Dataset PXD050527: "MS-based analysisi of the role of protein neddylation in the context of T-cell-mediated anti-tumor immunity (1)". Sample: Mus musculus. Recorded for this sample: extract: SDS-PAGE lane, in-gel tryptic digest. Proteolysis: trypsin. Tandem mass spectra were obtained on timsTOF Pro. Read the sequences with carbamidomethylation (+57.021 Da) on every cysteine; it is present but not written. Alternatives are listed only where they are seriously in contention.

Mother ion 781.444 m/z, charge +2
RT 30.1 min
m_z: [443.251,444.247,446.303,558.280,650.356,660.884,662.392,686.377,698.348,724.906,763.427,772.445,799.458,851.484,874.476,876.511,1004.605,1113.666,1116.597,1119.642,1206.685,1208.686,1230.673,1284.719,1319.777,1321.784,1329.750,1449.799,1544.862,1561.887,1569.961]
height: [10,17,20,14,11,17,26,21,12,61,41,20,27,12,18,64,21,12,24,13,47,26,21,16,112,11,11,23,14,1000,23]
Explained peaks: 446.303 (y4+), 763.427 (y7+), 876.511 (y8+), 1004.605 (y9+), 1119.642 (y10+), 1206.685 (y11+), 1319.777 (y12+), 724.906 (y13++), 443.251 (b4+), 558.280 (b5+), 686.377 (b6+), 799.458 (b7+), 1116.597 (b10+), 772.445 (precursor-H2O++), 1561.887 (precursor+)
Suggested sequence: IEISDKITSELVSK (90%)
Modified residues: none
Chemical formula: C68H120N16O25
Calculated monoisotopic mass: 1560.8611 Da
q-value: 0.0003
Protein match: Cytoskeleton-associated protein 5 (Ckap5, A2AGT5)
Organism: Mus musculus
Stretches of unproven order: T8-E10, L11-K14